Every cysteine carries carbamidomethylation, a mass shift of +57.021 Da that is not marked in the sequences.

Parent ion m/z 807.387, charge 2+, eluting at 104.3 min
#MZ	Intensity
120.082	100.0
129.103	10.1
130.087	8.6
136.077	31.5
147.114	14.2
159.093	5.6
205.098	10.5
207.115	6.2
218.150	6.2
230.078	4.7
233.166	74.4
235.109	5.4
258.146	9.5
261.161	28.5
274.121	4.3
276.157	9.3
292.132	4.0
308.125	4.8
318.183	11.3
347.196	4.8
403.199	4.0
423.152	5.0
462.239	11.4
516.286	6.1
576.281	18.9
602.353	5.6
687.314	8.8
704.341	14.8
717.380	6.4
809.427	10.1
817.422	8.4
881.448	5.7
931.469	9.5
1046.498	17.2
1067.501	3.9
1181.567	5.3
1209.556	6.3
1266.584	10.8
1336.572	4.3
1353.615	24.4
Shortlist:
1. LFSGYDNLQNWEK [0.99]
Molecular formula: C74H104N18O23 | Monoisotopic mass: 1612.7522 Da | Matched intensity: 84% | Bonds covered: 11 of 12 | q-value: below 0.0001 | Protein: Meiotic sister chromatid recombination protein 1 (CAALFM_CR09140CA, A0A1D8PTW2) | Position in protein: 740-752 | Observed mass: 1612.759 Da
Explained peaks:
120.08  F immonium
129.10  y1-H2O
130.09  y1-NH3
136.08  Y immonium
147.11  y1
159.09  W immonium
207.12  int. FS-CO
230.08  int. DN
233.17  a2
235.11  int. FS
258.15  y2-H2O
261.16  b2
274.12  int. FSG-H2O
276.16  y2
292.13  int. FSG
308.13  int. SGY
423.15  int. SGYD
462.24  y3
576.28  y4
687.31  y5-NH3
704.34  y5
817.42  y6
931.47  y7
1046.50  y8
1209.56  y9
1266.58  y10
1353.62  y11

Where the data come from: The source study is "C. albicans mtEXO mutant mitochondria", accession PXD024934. The sample was sourced from Candida albicans. Recorded for this sample: material: isolated mitochondria; extract: FASP trypsin digest. Proteolysis was carried out with trypsin. For these measurements the instrument was LTQ Orbitrap Elite and fragmentation was done by HCD.